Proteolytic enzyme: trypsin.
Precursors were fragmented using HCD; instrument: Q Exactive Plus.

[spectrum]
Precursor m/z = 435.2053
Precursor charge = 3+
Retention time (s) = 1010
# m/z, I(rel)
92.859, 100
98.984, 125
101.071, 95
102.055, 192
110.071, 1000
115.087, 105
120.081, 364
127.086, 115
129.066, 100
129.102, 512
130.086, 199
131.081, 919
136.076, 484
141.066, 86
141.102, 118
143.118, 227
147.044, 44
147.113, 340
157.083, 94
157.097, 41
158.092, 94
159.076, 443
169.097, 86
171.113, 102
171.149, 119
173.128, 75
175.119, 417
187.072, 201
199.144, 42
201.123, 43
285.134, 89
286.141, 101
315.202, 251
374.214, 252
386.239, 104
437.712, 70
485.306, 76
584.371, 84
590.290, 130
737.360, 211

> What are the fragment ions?
y1+ +R 175.12 | y4+ +AGA 374.21 | y6+ +TD 590.29 | y7+ +F 737.36 | y8++ +H 437.71 | b2+ +SA 159.08 | y1-NH3+ 158.09 | b2-H2O+ 141.07 | a2+ 131.08 | AG-CO internal 101.07 | AG internal 129.07 | GV-CO internal 129.10 | GV internal 157.10 | AD internal 187.07 | HF internal 285.13 | Imm-H 110.07 | Imm-F 120.08

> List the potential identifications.
1. SADGVHFTDAGAR (prob. 99%)

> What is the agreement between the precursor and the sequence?
The error is -0.9 ppm relative to the theoretical m/z of 435.2057.